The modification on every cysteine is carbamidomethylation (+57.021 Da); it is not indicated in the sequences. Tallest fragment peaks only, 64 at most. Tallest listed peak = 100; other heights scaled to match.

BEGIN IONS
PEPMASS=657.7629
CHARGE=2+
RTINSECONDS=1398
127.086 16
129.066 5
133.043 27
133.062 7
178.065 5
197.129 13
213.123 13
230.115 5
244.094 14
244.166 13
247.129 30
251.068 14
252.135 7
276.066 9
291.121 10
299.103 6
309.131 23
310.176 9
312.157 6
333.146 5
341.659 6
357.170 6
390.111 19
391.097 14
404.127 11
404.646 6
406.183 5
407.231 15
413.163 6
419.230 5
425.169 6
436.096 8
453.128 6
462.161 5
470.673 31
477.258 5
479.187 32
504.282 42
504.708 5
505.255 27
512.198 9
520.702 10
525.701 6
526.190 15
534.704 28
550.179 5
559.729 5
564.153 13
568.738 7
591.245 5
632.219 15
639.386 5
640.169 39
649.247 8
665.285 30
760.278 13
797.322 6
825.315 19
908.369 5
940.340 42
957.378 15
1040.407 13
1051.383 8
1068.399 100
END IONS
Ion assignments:
y2 +ID 247.129
b3 +GNH 309.131
b4 +P 406.183
b5 +V 505.255
b6 +C 665.285
b6++ 333.146
b7 +C 825.315
b7++ 413.163
b8 +D 940.340
b8++ 470.673
b9 +Q 1068.399
b9++ 534.704
b10++ +I 591.245
b3-H2O 291.121
b7-NH3++ 404.646
b8-NH3++ 462.161
b9-NH3 1051.383
b9-H2O++ 525.701
b9-NH3++ 526.190
a5 477.258
a7 797.322
a9 1040.407
parent-NH3++ 649.247
int(PV) 197.129
int(DQ) 244.094
int(CD) 276.066
int(CCD) 436.096
int(CCDQ) 564.153
int(PVCCD) 632.219
int(PVCCDQ) 760.278
imm(C(cam)) 133.043
Candidate sequences: {"GNHPVCCDQID": "99%"}
Mods: only the fixed ones
Molecular formula: C51H79N17O20S2
Calculated mass: 1313.5129 Da
Precursor mass error: -1.2 ppm
Explained intensity: 59%
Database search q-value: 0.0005
Species: Aspergillus oryzae
Termini: one end was not made by the enzyme
Residues the ladder does not order: G1-H3

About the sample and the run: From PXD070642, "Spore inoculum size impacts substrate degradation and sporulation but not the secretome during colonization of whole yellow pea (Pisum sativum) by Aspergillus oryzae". The study covers Lathyrus oleraceus and Aspergillus oryzae RIB40. Recorded for this sample: material: aqueous extract of colonized pea; time: 7 days; medium: whole yellow pea (solid-state fermentation). Protease: trypsin. Data were collected on Orbitrap Exploris 480.